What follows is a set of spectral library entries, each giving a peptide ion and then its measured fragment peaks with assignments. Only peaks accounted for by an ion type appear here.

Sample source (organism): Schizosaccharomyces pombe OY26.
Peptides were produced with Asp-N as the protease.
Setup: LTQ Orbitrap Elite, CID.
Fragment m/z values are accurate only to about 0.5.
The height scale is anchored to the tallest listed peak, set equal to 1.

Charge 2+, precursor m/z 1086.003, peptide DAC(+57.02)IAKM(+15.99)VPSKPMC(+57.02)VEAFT
347.1 / 0.192 [b3]
460.1 / 0.212 [b4]
659.2 / 0.124 [b6]
726.2 / 0.132 [y6]
788.2 / 0.129 [b7-H2O]
806.3 / 0.126 [b7]
905.3 / 0.761 [b8]
906.3 / 0.311 [b8 iso1]
953.0 / 0.139 [b17 2+]
954.3 / 0.372 [y8]
955.4 / 0.139 [y8 iso1]
1026.5 / 0.282 [b18 2+]
1217.5 / 0.418 [b11]
1218.5 / 0.150 [b11 iso1]
1266.5 / 1.000 [y11]
1267.5 / 0.593 [y11 iso1]
1365.6 / 0.192 [y12]
1366.6 / 0.118 [y12 iso1]
1445.7 / 0.160 [b13]
1512.6 / 0.147 [y13]
Reliability: almost certain

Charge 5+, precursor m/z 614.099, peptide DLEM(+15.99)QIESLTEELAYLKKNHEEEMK
201.1 / 0.066 [a2]
278.1 / 0.040 [y2]
588.0 / 0.082 [y14 3+]
631.3 / 0.135 [y15 3+]
633.2 / 0.113 [b5]
634.3 / 0.037 [b5 iso1]
665.0 / 1.000 [y5]
731.8 / 0.935 [y18 3+]
746.3 / 0.083 [b6]
747.4 / 0.041 [b6 iso1]
875.4 / 0.034 [b7]
Reliability: almost certain